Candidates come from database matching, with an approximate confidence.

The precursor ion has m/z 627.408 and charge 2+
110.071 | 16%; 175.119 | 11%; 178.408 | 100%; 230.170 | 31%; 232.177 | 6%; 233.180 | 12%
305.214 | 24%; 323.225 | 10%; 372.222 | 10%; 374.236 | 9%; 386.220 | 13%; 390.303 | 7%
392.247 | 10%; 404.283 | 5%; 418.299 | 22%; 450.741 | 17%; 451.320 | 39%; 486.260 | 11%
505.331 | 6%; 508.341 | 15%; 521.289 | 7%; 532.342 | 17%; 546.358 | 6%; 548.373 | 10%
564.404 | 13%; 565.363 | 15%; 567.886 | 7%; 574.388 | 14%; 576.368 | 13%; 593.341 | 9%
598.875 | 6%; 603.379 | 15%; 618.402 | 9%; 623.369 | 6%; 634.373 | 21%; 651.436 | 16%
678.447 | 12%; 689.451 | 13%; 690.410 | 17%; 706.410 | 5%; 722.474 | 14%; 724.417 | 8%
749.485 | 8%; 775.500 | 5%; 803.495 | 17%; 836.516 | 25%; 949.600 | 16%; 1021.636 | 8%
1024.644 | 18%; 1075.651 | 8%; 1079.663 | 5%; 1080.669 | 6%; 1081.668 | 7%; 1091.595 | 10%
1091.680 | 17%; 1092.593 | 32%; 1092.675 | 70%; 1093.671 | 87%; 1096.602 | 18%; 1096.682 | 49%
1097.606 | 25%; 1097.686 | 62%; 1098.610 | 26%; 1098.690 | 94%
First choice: [TMTpro]-SLALGGK[TMTpro]
ID confidence: probable
Also possible: none in contention
Mods: a TMTpro tag on the N-terminus and a TMTpro tag on K7
Molecular formula: C44[13C]14H102N10[15N]4O15
Calculated mass: 1252.8000 Da
Explained intensity: 16%
Bonds covered: 6 of 6
Organism: Homo sapiens
Identified fragments:
110.071 | 16% ?; 175.119 | 11% ?; 178.408 | 100% ?; 230.170 | 31% ?; 232.177 | 6% ?; 233.180 | 12% ?
305.214 | 24% intact tag; 323.225 | 10% ?; 372.222 | 10% ?; 374.236 | 9% ?; 386.220 | 13% ?; 390.303 | 7% ?
392.247 | 10% b1; 404.283 | 5% ?; 418.299 | 22% ?; 450.741 | 17% ?; 451.320 | 39% y1; 486.260 | 11% ?
505.331 | 6% b2; 508.341 | 15% y2; 521.289 | 7% ?; 532.342 | 17% ?; 546.358 | 6% ?; 548.373 | 10% a3
564.404 | 13% ?; 565.363 | 15% y3; 567.886 | 7% ?; 574.388 | 14% ?; 576.368 | 13% b3; 593.341 | 9% ?
598.875 | 6% ?; 603.379 | 15% ?; 618.402 | 9% prec-H2O^2+; 623.369 | 6% ?; 634.373 | 21% ?; 651.436 | 16% ?
678.447 | 12% y4; 689.451 | 13% b4; 690.410 | 17% ?; 706.410 | 5% ?; 722.474 | 14% ?; 724.417 | 8% ?
749.485 | 8% y5; 775.500 | 5% a6; 803.495 | 17% b6; 836.516 | 25% ?; 949.600 | 16% ?; 1021.636 | 8% ?
1024.644 | 18% ?; 1075.651 | 8% ?; 1079.663 | 5% ?; 1080.669 | 6% ?; 1081.668 | 7% ?; 1091.595 | 10% ?
1091.680 | 17% ?; 1092.593 | 32% ?; 1092.675 | 70% ?; 1093.671 | 87% ?; 1096.602 | 18% ?; 1096.682 | 49% ?
1097.606 | 25% ?; 1097.686 | 62% ?; 1098.610 | 26% ?; 1098.690 | 94% ?

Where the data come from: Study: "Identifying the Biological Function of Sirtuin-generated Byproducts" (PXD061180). The sample is from Homo sapiens. Experimental condition: strain: HCT116; material: cell lysate; extract: soluble fraction after 48-58 °C heat gradient; multiplexed treatments: water control, O-acetyl-ADP-ribose, ADP-ribose, nicotinamide, NAD, AMP (1 mM each). Protease: trypsin. Fragmentation was carried out by HCD, with Orbitrap Fusion Lumos as the instrument.